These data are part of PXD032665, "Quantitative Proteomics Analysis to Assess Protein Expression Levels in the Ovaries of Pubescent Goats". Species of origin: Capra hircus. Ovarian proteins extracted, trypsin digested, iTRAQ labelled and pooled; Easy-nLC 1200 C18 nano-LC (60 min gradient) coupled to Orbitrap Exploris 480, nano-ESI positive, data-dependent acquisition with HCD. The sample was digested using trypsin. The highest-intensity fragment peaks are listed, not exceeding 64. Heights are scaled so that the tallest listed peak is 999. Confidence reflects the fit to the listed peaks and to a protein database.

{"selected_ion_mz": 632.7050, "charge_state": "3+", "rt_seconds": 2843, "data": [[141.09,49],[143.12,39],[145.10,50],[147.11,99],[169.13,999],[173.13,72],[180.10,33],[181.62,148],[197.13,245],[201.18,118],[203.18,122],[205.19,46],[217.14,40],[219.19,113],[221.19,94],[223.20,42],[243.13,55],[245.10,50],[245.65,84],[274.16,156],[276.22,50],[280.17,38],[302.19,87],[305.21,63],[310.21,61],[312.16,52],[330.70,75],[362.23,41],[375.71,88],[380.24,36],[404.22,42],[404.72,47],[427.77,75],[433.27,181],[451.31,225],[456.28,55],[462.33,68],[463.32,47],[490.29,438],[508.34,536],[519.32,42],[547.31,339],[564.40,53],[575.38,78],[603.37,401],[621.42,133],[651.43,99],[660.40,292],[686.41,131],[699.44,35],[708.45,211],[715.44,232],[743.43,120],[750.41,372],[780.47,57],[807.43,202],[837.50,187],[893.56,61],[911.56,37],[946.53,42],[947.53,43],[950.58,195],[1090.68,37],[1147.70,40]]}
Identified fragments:
305.21: tag ion
310.21: int(PVL)
433.27: b1+
451.31: y1+
490.29: b2+
564.40: y2+
575.38: a3+
603.37: b3+
651.43: y3+
686.41: b4-CH4SO+
750.41: b4+
837.50: y4+
946.53: b6+
947.53: b6+ iso1
950.58: y5+
Likeliest peptide: [+304.2054]-QGLM[+15.9949]PVLE[+57.0215]SLK[+304.2054] - 60% / none of these - 40%
Measured neutral mass: 1895.093 Da